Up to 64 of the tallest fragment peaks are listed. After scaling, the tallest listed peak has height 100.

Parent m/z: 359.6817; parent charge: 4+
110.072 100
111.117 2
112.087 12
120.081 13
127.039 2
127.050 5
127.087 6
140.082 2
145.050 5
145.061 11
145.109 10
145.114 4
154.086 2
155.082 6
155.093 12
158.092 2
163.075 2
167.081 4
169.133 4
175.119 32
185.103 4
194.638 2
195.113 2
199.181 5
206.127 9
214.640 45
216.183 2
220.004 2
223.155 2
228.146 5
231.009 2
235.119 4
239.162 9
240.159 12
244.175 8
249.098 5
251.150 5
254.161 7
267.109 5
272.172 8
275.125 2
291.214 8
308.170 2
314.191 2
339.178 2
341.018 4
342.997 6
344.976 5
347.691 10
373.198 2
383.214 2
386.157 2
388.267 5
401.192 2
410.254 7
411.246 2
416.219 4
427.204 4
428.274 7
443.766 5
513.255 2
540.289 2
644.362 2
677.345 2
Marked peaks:
175.119,y1 +R
428.274,y3 +PR
214.640,y3^2
347.691,y5^2 +HE
416.219,y6^2 +H
244.175,b1 +(itraq4)-V
158.092,y1-NH3
314.191,y2-NH3
411.246,y3-NH3
206.127,y3-NH3^2
540.289,y4-NH3
677.345,y5-NH3
339.178,y5-NH3^2
410.254,b3-H3PO4
644.362,b5-H3PO4
216.183,a1
235.119,internal PH
249.098,internal HE-H2O
254.161,internal PR
267.109,internal HE
275.125,internal HH
110.072,H immonium
112.087,R-NH3 immonium
145.109,whole tag
Possible sequences:
1. (itraq4)-VPS(ph)PHHEPRR: 99%
Calculated mass: 1434.7003 Da
Error: -1.8 ppm
Share of listed intensity explained: 60%
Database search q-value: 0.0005
Source protein: Inactive rhomboid protein 1 (Rhbdf1, Q6PIX5)
Protein's organism: Mus musculus
Measured neutral mass: 1434.698 Da
Stretches of unproven order: P2-P4, H6-E7, P8-R9

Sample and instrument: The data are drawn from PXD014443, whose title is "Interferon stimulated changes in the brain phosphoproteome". Organism: Mus musculus. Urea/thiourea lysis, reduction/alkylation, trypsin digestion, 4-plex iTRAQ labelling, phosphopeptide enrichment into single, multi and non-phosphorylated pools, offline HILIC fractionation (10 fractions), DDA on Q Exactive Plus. Recorded for this sample: material: primary astrocytes; extract: singly phosphorylated peptides; fraction: 2. The sample was digested using trypsin.